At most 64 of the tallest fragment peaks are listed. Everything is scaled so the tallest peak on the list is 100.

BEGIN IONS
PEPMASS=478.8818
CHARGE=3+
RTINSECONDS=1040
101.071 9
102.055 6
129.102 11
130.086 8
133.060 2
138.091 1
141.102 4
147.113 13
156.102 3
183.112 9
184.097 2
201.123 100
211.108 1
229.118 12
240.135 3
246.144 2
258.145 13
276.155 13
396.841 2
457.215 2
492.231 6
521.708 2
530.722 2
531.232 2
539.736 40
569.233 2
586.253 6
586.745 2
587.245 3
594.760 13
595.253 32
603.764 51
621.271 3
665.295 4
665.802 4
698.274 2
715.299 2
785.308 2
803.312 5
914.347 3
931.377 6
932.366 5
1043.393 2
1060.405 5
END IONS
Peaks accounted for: 147.113 y(1), 276.155 y(2), 492.231 y(4), 621.271 y(5), 539.736 y(9)^2, 603.764 y(10)^2, 229.118 b(2), 129.102 y(1)-18, 130.086 y(1)-17, 258.145 y(2)-18, 594.760 y(10)-18^2, 595.253 y(10)-17^2, 211.108 b(2)-18, 201.123 a(2), 457.215 int(QGRD), 101.071 Imm-Q, 102.055 Imm-E
Proposed peptide: DLQGRDEQ(deam)SEEK
Estimated confidence: confident, 99%
Calculated monoisotopic mass: 1433.6270 Da
Share of listed intensity explained: 79%
Bonds covered: 6 of 11
Species: Homo sapiens
Order not shown by the fragments: D1-L2, G4-E7, S9-E10

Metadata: Source organism: Homo sapiens. Conditions of this sample: strain: HUVEC; material: endothelial cell lysate immunoprecipitate; genotype: p130Cas 15F mutant overexpression; treatment: VEGF; time: 10 min; extract: p130Cas IP; method: nanoLC-MS/MS Q Exactive, label-free DDA. The protease used was trypsin. The experiment used HCD for fragmentation.